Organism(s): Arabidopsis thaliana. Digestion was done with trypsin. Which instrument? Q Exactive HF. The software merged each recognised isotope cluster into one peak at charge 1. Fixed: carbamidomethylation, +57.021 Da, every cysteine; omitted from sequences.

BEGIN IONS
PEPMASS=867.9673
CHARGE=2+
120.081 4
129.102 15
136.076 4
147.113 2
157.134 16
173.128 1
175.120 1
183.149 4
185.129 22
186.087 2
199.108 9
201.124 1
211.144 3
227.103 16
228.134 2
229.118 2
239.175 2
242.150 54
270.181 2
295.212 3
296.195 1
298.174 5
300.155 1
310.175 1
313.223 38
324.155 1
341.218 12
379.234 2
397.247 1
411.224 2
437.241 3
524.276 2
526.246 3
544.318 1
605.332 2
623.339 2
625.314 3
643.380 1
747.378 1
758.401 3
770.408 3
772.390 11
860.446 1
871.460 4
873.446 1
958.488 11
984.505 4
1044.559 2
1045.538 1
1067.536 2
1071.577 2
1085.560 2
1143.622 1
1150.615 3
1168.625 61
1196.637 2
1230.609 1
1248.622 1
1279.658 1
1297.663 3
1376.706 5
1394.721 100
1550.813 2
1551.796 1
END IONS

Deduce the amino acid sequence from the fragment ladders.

The precursor at m/z 867.9673 with charge 2+ has a neutral mass of 1733.920 Da.

Take water plus a proton (19.018) as the start and read the y series from the C-terminus:
y1 147.113: +128.095 = K
y2 310.175: +163.062 = Y
y3 411.224: +101.049 = T
y4 526.246: +115.022 = D
y5 625.314: +99.068 = V
y6 772.390: +147.076 = F
y7 871.460: +99.070 = V
y8 958.488: +87.028 = S
y9 1071.577: +113.089 = L/I
y10 1168.625: +97.048 = P
y11 1297.663: +129.038 = E
y12 1394.721: +97.058 = P
y ion 1550.813: +156.092 = a gap that may be R, or G + V (this step gives no order)
From the last y ion to the whole peptide (MH+): 184.11 = a gap that may be A + L/I (this step gives no order)

The b series is read from the N-terminus and starts from a proton (1.007):
b2 185.129: +184.122 = a gap that may be A + L/I (this step gives no order)
b3 242.150: +57.021 = G
b4 341.218: +99.068 = V

Putting the steps together: <184.122>GVPEPLSVFVDTYK. This is not a full sequence. Each L may be isoleucine.

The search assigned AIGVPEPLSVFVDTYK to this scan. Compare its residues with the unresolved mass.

Gap 184.122 -> AI (184.121)
Calculated mass 1733.924 Da; observed 1733.920 Da.

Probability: 99%
Peak identities: 120.081: immonium F | 129.102: y1-H2O | 136.076: immonium Y | 147.113: y1 | 157.134: a2 | 173.128: int(LS-CO) | 183.149: int(PL-CO) | 185.129: b2 | 199.108: int(PE-CO) | 201.124: int(LS) | 211.144: int(PL) | 227.103: int(PE) | 242.150: b3 | 270.181: int(IGV) | 298.174: int(PLS) | 310.175: y2 | 313.223: a4 | 324.155: int(PEP) | 341.218: b4 | 397.247: int(PLSV) | 411.224: y3 | 437.241: int(PEPL) | 524.276: int(PEPLS) | 526.246: y4 | 623.339: int(PEPLSV) | 625.314: y5 | 643.380: int(PLSVFV) | 772.390: y6 | 871.460: y7 | 958.488: y8 | 1071.577: y9 | 1150.615: y10-H2O | 1168.625: y10 | 1279.658: y11-H2O | 1297.663: y11 | 1376.706: y12-H2O | 1394.721: y12 | 1550.813: y14